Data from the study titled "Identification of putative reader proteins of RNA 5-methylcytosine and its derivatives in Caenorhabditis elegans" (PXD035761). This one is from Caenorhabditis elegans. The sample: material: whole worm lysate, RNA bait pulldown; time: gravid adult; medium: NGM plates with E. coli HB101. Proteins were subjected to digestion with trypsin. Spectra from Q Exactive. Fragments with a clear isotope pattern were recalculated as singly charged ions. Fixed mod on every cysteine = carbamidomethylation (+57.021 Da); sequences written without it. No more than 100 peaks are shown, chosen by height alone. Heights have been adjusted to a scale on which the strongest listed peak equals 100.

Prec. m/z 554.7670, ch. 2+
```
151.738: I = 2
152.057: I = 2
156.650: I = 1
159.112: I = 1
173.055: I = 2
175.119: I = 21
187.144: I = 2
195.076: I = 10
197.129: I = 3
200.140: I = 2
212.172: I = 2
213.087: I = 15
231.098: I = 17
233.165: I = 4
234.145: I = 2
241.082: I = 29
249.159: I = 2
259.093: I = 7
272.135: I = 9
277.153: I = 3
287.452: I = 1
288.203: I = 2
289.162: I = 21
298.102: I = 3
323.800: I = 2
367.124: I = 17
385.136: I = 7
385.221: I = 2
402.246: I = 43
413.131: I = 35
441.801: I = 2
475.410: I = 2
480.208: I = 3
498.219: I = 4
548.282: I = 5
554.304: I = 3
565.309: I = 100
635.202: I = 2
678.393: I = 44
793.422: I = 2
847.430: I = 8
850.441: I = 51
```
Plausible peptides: {"EEGDIYLNR": "secure, 99%"}
PTMs: none
Share of listed intensity explained: 80%
Protein: Mediator of RNA polymerase II transcription subunit 17 (mdt-17, Q9NAL4)
Position in protein: 388-396
Organism: Caenorhabditis elegans
Neutral mass: 1107.519 Da
Explained peaks:
565.31  y4
850.44  y7
678.39  y5
402.25  y3
413.13  b4-H2O
241.08  b2-H2O
289.16  y2
175.12  y1
231.10  a2
272.14  y2-NH3
259.09  b2
548.28  y4-NH3
277.15  internal IY
298.10  b3-H2O
793.42  y6
249.16  internal IY-CO
173.06  internal GD
385.22  y3-NH3